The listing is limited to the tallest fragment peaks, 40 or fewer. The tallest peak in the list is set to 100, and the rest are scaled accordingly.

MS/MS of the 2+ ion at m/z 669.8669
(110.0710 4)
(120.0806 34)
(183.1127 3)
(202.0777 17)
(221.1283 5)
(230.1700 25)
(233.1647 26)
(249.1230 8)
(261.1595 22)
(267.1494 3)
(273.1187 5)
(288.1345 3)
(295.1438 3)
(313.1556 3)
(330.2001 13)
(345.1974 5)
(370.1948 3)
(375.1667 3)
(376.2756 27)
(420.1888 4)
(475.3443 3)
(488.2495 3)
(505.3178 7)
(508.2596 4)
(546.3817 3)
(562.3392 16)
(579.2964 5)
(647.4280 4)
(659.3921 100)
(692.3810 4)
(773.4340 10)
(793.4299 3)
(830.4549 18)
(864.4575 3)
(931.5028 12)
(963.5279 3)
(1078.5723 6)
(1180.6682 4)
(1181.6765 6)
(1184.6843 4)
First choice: LFFTGNPGEK[TMT6plex]
Reliability: 0.99
Modifications: a TMT 6/10/11-plex tag on K10
Elemental formula: C60[13C]4H96N13[15N]O17
Theoretical neutral mass: 1337.7182 Da
Precursor error: +0.8 ppm
Matched intensity: 76%
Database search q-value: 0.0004
Labelled peaks:
659.39: y4
120.08: immonium F
376.28: y1
233.16: a2
230.17: tag ion
261.16: b2
830.45: y6
562.34: y3
931.50: y7
773.43: y5
249.12: internal FT
505.32: y2
1078.57: y8
221.13: internal FT-CO
273.12: internal TGN
420.19: internal FTGN
295.14: internal FF
267.15: internal FF-CO

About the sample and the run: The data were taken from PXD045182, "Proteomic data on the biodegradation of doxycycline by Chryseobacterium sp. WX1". Origin (species): Chryseobacterium sp. P567. Experimental condition: strain: WX1; material: cells; time: 24 h; medium: doxycycline degradation medium. Enzyme used for proteolysis: trypsin. MS instrument: Orbitrap Exploris 480 | fragmentation: HCD.